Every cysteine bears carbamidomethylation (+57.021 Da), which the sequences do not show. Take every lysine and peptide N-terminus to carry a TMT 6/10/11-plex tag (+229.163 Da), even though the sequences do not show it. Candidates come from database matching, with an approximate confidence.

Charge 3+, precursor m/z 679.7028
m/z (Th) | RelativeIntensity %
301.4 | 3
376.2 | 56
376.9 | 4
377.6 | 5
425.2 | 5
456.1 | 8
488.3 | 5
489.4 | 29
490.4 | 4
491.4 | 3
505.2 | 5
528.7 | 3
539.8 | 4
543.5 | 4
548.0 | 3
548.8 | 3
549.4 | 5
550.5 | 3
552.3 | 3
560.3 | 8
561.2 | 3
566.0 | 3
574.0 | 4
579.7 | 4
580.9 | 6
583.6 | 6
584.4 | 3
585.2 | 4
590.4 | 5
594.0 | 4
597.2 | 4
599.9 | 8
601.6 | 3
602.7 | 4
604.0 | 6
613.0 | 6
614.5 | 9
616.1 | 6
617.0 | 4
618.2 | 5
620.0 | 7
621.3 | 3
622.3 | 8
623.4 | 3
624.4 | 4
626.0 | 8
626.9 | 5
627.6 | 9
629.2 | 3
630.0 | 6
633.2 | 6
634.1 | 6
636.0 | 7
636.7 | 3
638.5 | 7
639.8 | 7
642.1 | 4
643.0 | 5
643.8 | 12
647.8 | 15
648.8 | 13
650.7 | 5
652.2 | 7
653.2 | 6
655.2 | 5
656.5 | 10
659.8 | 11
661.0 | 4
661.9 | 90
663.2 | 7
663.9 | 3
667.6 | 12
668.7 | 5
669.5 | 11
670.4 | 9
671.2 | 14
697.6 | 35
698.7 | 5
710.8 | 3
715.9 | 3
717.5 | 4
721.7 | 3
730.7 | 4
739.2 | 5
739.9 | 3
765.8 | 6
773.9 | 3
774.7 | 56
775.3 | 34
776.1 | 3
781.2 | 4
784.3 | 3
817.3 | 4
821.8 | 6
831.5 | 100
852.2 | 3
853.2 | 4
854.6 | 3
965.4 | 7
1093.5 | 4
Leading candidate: LLQISTDCDSDALK
ID confidence: 98%
PTMs: only the fixed ones; Elemental formula: C81[13C]8H151N19[15N]2O30S; Mass error: +0.0 ppm; Explained intensity: 47%; Residues the ladder does not order: L1-I4, T6-D11
Peak identities:
ion	m/z
y1	376.2
y2	489.4
y2 M+1	490.4
y3	560.3
y3 M+1	561.2
y9 2+	627.6
y10-H2O 2+	661.9
a4	669.5
y10 2+	671.2
b4	697.6
b4 M+1	698.7
b12 2+	774.7
b13 2+	831.5

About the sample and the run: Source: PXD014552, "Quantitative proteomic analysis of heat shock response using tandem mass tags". This sample is of Saccharomyces cerevisiae origin. The sample: run type: fraction series; method: TMT 2-plex, multinotch SPS-MS3, Orbitrap Fusion; fraction: fraction 20. Fragment masses are of low resolution, good to about 0.5 m/z.